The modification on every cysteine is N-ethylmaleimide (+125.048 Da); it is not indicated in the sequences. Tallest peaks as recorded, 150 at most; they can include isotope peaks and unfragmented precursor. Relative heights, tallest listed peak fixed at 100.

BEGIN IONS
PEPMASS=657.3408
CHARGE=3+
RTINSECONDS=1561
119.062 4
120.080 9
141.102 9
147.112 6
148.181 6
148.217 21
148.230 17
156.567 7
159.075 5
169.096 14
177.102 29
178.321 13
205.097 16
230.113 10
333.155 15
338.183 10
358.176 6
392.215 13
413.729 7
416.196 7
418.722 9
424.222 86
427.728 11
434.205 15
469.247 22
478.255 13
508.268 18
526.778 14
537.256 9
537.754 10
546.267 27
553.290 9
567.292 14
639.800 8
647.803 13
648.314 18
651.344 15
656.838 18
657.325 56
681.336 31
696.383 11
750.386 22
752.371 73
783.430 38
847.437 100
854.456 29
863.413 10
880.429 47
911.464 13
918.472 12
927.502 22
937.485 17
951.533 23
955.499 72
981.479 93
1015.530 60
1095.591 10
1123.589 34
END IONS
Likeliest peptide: VGRQPSASATPAPGASAM(ox)AVK
Posterior probability: 90%
Other contenders: none close
Calculated monoisotopic mass: 1969.0051 Da
Error: -2.3 ppm
Explained intensity: 51%
Bond coverage: 8 of 20
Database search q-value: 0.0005
Observed mass: 1969.001 Da
Residues the ladder does not order: V1-A7, G14-V20
Interpreted peaks: y1 147.112 | y8 750.386 | y9 847.437 | y9^2 424.222 | y10 918.472 | y11 1015.530 | y11^2 508.268 | b7 696.383 | b8^2 392.215 | b9 854.456 | b9^2 427.728 | b10 955.499 | b10^2 478.255 | b11^2 526.778 | b12 1123.589 | y7-H2O^2 338.183 | y11-CH4SO 951.533 | b9-H2O^2 418.722 | b10-H2O 937.485 | b10-H2O^2 469.247 | b12-H2O^2 553.290 | a10 927.502 | a12 1095.591 | precursor-H2O^3 651.344 | internal-PA-CO 141.102 | internal-PA 169.096 | internal-ASA 230.113

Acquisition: The study's record names Yarrowia lipolytica and Rhodotorula toruloides. Sample details: strain: IFO0880; material: cells; method: label-free data-dependent acquisition, Orbitrap Fusion Lumos. The peptides result from digestion with trypsin. The fragmentation method was HCD.